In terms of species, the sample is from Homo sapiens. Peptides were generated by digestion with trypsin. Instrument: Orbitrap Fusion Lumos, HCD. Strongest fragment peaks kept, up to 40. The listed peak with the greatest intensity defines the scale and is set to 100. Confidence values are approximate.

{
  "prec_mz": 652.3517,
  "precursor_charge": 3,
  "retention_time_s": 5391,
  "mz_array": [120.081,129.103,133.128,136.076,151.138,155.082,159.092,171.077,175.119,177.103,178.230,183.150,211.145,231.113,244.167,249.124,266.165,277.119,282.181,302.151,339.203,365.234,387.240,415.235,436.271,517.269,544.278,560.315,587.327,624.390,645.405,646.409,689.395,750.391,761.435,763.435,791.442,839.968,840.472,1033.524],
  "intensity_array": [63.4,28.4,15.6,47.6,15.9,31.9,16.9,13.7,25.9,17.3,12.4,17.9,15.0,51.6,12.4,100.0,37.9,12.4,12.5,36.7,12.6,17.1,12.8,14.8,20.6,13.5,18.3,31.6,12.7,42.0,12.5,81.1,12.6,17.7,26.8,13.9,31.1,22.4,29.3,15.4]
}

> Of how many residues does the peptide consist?
Residue count: 17.

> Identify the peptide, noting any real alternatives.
{"EFPGFLENQK[Label:2H(4)]DPLAVDK[Label:2H(4)]": "secure, 99%"}

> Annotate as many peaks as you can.
a2: 249.12
y6: 646.41
immonium F: 120.08
y2: 266.17
int. FPG: 302.15
int. PG: 155.08
y15 3+: 560.32
y14 2+: 791.44
y15 2+ 13C: 840.47
y7: 761.44
y15 2+: 839.97
y4: 436.27
int. PGFLE: 544.28
int. PL-CO: 183.15
y3: 365.23
y1: 151.14
y1-H2O: 133.13
int. PL: 211.15
int. PGFL: 415.24
y12 2+: 689.40
int. PLA: 282.18
b2: 277.12